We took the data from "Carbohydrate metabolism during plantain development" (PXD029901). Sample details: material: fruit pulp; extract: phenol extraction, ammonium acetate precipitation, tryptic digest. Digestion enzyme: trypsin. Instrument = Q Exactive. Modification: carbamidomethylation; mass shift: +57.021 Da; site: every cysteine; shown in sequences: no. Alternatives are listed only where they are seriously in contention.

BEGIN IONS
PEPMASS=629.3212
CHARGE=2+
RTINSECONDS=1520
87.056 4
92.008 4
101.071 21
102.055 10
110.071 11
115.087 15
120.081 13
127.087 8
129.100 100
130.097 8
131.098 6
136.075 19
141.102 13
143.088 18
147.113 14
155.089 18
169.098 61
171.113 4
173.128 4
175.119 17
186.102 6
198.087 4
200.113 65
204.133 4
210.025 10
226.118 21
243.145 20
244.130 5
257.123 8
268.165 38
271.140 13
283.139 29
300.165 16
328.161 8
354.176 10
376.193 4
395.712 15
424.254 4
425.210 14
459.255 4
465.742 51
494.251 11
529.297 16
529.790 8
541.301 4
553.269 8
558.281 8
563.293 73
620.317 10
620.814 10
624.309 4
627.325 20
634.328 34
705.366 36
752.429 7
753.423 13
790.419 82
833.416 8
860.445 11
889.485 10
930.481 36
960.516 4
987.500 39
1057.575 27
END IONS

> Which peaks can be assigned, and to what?
101.071 [Q immonium]; 115.087 [a2+]; 120.081 [F immonium]; 175.119 [y1+]; 226.118 [internal AGP]; 243.145 [a4+]; 257.123 [internal AGAG]; 271.140 [b4+]; 283.139 [internal GPQ]; 300.165 [a5+]; 328.161 [b5+]; 354.176 [internal AGPQ]; 425.210 [b6+]; 465.742 [y9++]; 494.251 [y10++]; 553.269 [b7+]; 558.281 [y12++]; 563.293 [y5+]; 620.317 [precursor-H2O++]; 620.814 [precursor-H2O++ isotope]; 624.309 [b8+]; 634.328 [y6+]; 705.366 [y7+]; 833.416 [y8+]; 930.481 [y9+]; 987.500 [y10+]

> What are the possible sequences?
AAGAGPQAAPSGFR
Match confidence: almost certain, 99%

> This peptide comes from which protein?
ATP-dependent Clp protease proteolytic subunit (GSMUA_65310.1, A0A804I180, Musa acuminata), residues 385 to 398 (not unique: other genes encoding it, 1).

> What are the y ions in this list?
y1, y5, y6, y7, y8, y9, y10 and y12.

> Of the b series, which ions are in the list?
b4, b5, b6, b7 and b8.

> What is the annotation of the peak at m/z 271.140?
Assignment for m/z 271.140: b4+, i.e. the first 4 residues (AAGA), charge 1+.